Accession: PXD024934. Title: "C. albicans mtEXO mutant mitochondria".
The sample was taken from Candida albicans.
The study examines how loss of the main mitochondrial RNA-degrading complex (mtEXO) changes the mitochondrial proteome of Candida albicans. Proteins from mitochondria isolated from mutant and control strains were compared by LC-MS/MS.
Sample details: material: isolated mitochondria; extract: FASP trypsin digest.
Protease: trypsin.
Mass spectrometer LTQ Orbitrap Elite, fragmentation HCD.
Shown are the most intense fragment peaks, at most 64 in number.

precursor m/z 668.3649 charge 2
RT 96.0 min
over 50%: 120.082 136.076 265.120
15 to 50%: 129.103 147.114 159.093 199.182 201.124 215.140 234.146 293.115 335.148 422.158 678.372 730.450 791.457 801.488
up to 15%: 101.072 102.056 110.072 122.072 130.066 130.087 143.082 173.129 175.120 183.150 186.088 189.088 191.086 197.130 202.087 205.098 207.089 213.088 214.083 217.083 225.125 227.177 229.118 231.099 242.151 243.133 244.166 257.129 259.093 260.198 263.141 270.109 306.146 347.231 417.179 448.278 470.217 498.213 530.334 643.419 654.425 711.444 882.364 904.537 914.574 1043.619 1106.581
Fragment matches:
- imm. E, 102.056
- y1-H2O, 129.103
- y1-NH3, 130.087
- imm. Y, 136.076
- y1, 147.114
- y2, 260.198
- a2, 265.120
- b2, 293.115
- b3, 422.158
- y5, 530.334
- y6, 643.419
- y7, 730.450
- y8, 801.488
- y9, 914.574
- y10, 1043.619
Possible identities:
- YEELASIGNVIK, 99%
Elemental formula: C60H98N14O20
Monoisotopic mass: 1334.7082 Da
Precursor mass error: +5.3 ppm
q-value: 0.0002
Protein: Heat shock protein homolog SSE1 (MSI3, Q96VB9)
Species: Candida albicans
Observed mass: 1334.715 Da